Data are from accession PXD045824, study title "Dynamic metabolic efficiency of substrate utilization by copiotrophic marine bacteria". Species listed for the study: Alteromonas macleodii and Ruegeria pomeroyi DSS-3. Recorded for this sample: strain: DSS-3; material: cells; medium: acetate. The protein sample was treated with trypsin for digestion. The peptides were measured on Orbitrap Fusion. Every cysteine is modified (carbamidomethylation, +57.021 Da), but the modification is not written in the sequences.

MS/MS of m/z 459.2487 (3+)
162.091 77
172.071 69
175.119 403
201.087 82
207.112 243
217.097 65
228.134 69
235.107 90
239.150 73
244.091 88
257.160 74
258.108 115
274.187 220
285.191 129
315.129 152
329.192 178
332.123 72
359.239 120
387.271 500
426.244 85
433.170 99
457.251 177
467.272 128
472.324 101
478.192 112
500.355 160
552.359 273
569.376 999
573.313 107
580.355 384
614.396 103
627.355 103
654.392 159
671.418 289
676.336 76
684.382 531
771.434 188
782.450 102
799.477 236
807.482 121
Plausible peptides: {"YGGEAVGAGNILVR": "high"}
Modifications: none; Elemental formula: C60H98N18O19; Precursor error: -0.9 ppm; Explained intensity: 38%; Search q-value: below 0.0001; Taxon: Ruegeria pomeroyi; Neutral mass: 1374.724 Da; Stretches of unproven order: Y1-A5, G7-A8
Fragment annotation:
162.091 77 ?
172.071 69 ?
175.119 403 y1+
201.087 82 ?
207.112 243 ?
217.097 65 ?
228.134 69 internal AVG
235.107 90 ?
239.150 73 ?
244.091 88 internal GGE
257.160 74 y2-NH3+
258.108 115 internal GEA
274.187 220 y2+
285.191 129 ?
315.129 152 internal GGEA
329.192 178 ?
332.123 72 ?
359.239 120 ?
387.271 500 y3+
426.244 85 ?
433.170 99 ?
457.251 177 ?
467.272 128 ?
472.324 101 ?
478.192 112 b5+
500.355 160 y4+
552.359 273 ?
569.376 999 ?
573.313 107 ?
580.355 384 ?
614.396 103 y5+
627.355 103 ?
654.392 159 y6-NH3+
671.418 289 y6+
676.336 76 ?
684.382 531 ?
771.434 188 ?
782.450 102 y8-NH3+
799.477 236 y8+
807.482 121 ?